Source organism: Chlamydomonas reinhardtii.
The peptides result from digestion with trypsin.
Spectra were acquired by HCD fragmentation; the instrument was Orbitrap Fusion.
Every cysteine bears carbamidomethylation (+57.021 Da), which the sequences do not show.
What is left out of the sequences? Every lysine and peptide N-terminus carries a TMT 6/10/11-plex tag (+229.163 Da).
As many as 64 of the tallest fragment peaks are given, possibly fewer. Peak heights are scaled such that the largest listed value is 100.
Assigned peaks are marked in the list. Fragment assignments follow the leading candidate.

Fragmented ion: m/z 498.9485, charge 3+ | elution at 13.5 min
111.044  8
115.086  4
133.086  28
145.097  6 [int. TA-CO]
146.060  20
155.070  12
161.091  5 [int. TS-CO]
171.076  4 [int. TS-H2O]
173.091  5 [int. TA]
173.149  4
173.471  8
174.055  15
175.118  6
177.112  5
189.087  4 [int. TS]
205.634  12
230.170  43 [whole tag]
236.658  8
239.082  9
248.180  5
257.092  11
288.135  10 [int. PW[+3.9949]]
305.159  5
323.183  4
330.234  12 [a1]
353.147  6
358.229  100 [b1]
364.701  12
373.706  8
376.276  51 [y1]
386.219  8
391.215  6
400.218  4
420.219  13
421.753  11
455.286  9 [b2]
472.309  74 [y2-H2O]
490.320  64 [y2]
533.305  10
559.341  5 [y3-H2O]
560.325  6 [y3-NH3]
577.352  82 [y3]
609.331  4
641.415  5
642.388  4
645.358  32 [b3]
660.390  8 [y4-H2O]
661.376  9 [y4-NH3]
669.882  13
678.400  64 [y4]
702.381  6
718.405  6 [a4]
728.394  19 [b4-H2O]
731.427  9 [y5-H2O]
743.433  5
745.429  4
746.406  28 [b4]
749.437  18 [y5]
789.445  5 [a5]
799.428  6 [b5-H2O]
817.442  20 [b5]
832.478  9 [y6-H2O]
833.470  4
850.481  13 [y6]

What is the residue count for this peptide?
A total of 9 residues.

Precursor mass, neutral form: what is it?
Mass (neutral) 1493.824 Da, computed as (m/z − 1.00728) × 3.

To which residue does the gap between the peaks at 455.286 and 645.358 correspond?
Difference 190.072, in line with tryptophan (W) with oxidation to kynurenine (residue mass 190.074).

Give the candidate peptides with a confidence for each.
QPW[+3.9949]TATSNK
Probability: 90%

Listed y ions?
y1, y2, y3, y4, y5 and y6.

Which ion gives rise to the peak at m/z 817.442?
The peak at m/z 817.442 is b5: the first 5 residues (QPWTA), charge 1+.